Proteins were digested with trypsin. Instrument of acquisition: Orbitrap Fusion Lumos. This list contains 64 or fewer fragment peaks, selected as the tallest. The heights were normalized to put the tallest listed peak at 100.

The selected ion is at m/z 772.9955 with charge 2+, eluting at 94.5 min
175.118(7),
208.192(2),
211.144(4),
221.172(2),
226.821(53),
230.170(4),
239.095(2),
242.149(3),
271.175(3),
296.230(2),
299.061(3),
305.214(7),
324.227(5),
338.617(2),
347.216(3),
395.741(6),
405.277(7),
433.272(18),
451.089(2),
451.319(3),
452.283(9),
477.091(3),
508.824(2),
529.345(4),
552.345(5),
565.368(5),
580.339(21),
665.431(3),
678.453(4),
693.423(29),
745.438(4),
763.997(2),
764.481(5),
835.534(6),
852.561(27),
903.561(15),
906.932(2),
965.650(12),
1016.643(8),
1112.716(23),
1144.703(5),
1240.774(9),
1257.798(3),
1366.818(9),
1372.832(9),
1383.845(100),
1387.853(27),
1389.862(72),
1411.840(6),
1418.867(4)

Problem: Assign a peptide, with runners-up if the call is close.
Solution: (tmtpro)-QFLPLIQLLR (99%)

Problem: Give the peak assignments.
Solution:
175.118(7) y1,
208.192(2) unassigned,
211.144(4) unassigned,
221.172(2) unassigned,
226.821(53) unassigned,
230.170(4) unassigned,
239.095(2) unassigned,
242.149(3) unassigned,
271.175(3) y2-NH3,
296.230(2) unassigned,
299.061(3) unassigned,
305.214(7) whole tag,
324.227(5) int. LPL,
338.617(2) unassigned,
347.216(3) unassigned,
395.741(6) unassigned,
405.277(7) a1,
433.272(18) b1,
451.089(2) unassigned,
451.319(3) unassigned,
452.283(9) int. PLIQ,
477.091(3) unassigned,
508.824(2) unassigned,
529.345(4) y4,
552.345(5) a2,
565.368(5) int. PLIQL,
580.339(21) b2,
665.431(3) a3,
678.453(4) int. PLIQLL,
693.423(29) b3,
745.438(4) unassigned,
763.997(2) unassigned,
764.481(5) precursor-NH3++,
835.534(6) y7-NH3,
852.561(27) y7,
903.561(15) b5,
906.932(2) unassigned,
965.650(12) y8,
1016.643(8) b6,
1112.716(23) y9,
1144.703(5) b7,
1240.774(9) unassigned,
1257.798(3) unassigned,
1366.818(9) unassigned,
1372.832(9) unassigned,
1383.845(100) unassigned,
1387.853(27) unassigned,
1389.862(72) unassigned,
1411.840(6) unassigned,
1418.867(4) unassigned

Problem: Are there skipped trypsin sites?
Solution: Count: 0.

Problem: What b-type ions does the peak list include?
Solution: b1, b2, b3, b5, b6 and b7.

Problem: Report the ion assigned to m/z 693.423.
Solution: The signal at m/z 693.423 corresponds to b3, namely the first 3 residues (QFL), charge 1+.